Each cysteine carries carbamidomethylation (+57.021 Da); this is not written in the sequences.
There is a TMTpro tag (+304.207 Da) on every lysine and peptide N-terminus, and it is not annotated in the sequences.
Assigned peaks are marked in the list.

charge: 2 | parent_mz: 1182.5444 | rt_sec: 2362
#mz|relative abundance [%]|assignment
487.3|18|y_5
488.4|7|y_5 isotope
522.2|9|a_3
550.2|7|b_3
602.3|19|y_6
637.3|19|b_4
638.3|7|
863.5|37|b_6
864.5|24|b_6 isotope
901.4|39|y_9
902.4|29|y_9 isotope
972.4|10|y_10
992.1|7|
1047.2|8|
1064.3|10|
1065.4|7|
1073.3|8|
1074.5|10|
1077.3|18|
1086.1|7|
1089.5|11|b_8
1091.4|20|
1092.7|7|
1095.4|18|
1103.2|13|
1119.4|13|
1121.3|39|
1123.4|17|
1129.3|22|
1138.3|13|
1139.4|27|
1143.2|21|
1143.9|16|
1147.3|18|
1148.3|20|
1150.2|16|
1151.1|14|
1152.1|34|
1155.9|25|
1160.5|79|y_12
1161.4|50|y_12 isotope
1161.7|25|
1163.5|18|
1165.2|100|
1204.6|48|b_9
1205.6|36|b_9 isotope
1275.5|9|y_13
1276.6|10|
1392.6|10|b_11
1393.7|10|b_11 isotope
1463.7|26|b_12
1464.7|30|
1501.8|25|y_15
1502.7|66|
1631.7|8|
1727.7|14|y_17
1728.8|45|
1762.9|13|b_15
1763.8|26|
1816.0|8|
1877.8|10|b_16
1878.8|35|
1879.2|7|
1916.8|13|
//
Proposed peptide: GSTSPEPEDSTAPSDDSAPGR
Match confidence: 99%
Modified residues: only the fixed ones
Explained intensity: 40%
Cleavages seen: 9 of 20
From protein: Putative secreted protein (KY5_3295c, A0A291QA02)
Organism: Streptomyces formicae
Order taken from the database: G1-T3, P5-E6, P7-E8, S10-T11, P13-D15, S17-R21

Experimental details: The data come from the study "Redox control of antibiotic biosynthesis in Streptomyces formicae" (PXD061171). Sample from Streptomyces formicae. Recorded for this sample: material: whole-cell biomass; medium: SFM agar; time: 5 days growth. The proteins were cleaved with trypsin. Measured on Orbitrap Eclipse (CID). Expect fragment mass errors of up to 0.5 m/z.